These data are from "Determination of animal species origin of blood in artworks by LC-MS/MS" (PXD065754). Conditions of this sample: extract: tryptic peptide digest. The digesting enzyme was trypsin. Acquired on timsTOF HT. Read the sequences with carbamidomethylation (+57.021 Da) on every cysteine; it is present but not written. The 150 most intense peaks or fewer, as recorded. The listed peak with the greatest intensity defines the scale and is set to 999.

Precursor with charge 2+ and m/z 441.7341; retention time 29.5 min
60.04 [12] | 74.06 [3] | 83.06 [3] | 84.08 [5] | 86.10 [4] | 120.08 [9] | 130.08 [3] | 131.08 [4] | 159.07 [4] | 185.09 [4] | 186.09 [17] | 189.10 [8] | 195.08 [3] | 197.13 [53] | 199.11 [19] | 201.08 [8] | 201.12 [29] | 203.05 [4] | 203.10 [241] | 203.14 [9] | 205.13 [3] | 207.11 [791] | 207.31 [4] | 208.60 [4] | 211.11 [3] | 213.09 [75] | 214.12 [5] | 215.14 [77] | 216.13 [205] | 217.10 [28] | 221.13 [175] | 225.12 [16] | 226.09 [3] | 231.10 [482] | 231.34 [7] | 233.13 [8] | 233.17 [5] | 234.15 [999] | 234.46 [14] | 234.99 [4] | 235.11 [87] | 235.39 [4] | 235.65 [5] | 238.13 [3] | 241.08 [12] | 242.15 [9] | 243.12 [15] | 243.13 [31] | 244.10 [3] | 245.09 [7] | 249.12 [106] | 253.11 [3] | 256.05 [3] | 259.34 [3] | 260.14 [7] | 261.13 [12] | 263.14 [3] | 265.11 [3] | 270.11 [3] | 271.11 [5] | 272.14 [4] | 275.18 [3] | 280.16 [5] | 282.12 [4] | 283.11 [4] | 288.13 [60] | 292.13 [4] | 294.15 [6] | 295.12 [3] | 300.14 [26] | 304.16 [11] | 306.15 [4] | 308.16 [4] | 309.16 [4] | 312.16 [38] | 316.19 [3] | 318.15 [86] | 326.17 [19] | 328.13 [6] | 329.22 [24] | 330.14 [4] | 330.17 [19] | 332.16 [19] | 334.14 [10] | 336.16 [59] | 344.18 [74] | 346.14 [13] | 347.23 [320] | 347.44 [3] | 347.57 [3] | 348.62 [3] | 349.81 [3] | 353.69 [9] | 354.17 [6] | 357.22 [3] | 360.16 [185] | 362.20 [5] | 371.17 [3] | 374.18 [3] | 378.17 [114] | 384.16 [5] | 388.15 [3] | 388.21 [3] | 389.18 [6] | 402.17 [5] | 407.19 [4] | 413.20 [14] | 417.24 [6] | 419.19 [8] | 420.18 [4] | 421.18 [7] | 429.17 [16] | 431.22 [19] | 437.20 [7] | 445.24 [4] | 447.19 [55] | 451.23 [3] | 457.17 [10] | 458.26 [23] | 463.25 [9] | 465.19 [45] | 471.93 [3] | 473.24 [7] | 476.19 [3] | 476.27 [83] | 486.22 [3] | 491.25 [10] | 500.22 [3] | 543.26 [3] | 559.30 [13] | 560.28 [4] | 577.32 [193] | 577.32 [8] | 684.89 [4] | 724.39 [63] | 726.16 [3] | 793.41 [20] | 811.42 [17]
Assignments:
ion	m/z
imm. S	60.04
imm. T	74.06
imm. L/I	86.10
imm. F	120.08
a2	131.08
b2	159.07
y2-H2O	216.13
y2	234.15
b3-H2O	288.13
b3	306.15
EIS-H2O internal	312.16
SFT-H2O internal	318.15
y3-H2O	329.22
EIS internal	330.17
SFT internal	336.16
TEI internal	344.18
y3	347.23
y6-H2O²⁺	353.69
FTE-H2O internal	360.16
FTE internal	378.17
b4-H2O	389.18
b4	407.19
TEIS internal	431.22
y4-H2O	458.26
y4	476.27
FTEI internal	491.25
y5	577.32
y6	724.39
y7-H2O	793.41
y7	811.42
Possible sequences: {"ASFTEISK": "high"}
Modifications: none; Formula: C39H63N9O14; Monoisotopic mass: 881.4494 Da; Matched intensity: 48%; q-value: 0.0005; Species: Anser cygnoides